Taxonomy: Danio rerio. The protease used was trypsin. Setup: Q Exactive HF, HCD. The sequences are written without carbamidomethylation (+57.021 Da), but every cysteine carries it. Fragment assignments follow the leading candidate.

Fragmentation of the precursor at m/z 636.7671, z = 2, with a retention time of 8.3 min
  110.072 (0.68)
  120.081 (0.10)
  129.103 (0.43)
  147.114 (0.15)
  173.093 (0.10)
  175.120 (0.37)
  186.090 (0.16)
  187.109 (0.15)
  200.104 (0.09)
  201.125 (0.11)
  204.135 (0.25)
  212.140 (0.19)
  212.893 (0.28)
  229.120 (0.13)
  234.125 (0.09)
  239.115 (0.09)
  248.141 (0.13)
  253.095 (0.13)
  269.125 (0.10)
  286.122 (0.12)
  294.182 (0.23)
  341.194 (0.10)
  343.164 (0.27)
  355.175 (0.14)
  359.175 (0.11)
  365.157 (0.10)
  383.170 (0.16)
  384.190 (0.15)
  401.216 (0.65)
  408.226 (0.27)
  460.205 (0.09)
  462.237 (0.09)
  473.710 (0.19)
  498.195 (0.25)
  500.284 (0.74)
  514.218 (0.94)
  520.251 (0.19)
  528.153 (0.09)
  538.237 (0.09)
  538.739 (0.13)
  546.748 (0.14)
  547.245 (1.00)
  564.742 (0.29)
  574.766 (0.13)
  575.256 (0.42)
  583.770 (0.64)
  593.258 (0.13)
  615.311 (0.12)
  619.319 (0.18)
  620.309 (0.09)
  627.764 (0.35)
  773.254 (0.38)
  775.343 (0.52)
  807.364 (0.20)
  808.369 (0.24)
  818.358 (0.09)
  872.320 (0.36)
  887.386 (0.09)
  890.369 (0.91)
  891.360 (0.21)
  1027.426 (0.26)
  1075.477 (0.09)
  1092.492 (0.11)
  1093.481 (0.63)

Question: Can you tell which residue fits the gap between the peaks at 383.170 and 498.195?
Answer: The observed gap, 115.025, agrees with the residue mass of aspartate (D), 115.027.

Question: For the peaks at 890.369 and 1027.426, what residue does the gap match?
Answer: The gap amounts to 137.057; the matching residue is histidine (H) at residue mass 137.059.

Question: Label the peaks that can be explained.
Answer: 175.120 is y1 +R; 401.216 is y3 +PE; 500.284 is y4 +V; 615.311 is y5 +D; 775.343 is y6 +C; 890.369 is y7 +D; 1027.426 is y8 +H; 514.218 is y8 2+; 564.742 is y9 2+ +T; 593.258 is y10 2+ +G; 383.170 is b4; 498.195 is b5 +D; 773.254 is b7 +CD; 872.320 is b8 +V; 384.190 is y3-NH3; 365.157 is b4-H2O; 355.175 is a4; 627.764 is prec-H2O 2+; 239.115 is internal-TH; 253.095 is internal-HD; 528.153 is internal-HDCD; 110.072 is immonium H

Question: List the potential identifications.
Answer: SGTHDCDVPER 0.99

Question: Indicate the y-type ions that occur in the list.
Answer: y1, y3, y4, y5, y6, y7, y8, y9 and y10.